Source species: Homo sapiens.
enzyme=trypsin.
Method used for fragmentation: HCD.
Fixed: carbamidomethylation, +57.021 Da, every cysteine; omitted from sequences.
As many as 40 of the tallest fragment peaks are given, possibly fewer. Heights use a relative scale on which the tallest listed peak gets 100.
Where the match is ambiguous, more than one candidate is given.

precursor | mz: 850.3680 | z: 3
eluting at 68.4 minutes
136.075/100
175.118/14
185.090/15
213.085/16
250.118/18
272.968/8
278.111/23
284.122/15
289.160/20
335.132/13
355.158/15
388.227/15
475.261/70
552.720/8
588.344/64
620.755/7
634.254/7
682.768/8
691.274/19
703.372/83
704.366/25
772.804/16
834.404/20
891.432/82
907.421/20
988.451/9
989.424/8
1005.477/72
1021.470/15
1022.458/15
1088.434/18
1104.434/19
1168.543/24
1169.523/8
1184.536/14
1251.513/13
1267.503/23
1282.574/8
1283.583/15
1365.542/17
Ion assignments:
mz,ion
136.075,imm Y
175.118,y(1)
185.090,a(2)
213.085,b(2)
250.118,int. YN-28
278.111,int. YN
284.122,b(3)
289.160,y(2)
335.132,int. GYN
355.158,b(4)
388.227,y(3)
475.261,y(4)
552.720,b(11)^2
588.344,y(5)
634.254,b(12)^2
682.768,b(13)-17^2
691.274,b(13)^2
703.372,y(6)
772.804,b(14)^2
834.404,y(7)
891.432,y(8)
988.451,y(9)-17
1005.477,y(9)
1104.434,b(11)
1168.543,y(10)
1267.503,b(12)
1282.574,y(11)
Candidates, best first:
1. DPAAM(+15.99)HTGSYGYNYNGMDLSVNR [99%]
Molecular formula: C107H157N31O38S2; Monoisotopic mass: 2548.0747 Da; Explained intensity: 81%; Protein match: Homeobox protein Hox-B5 (HOXB5, P09067); Measured neutral mass: 2548.082 Da; Residues the ladder does not order: D1-P2, M5-G11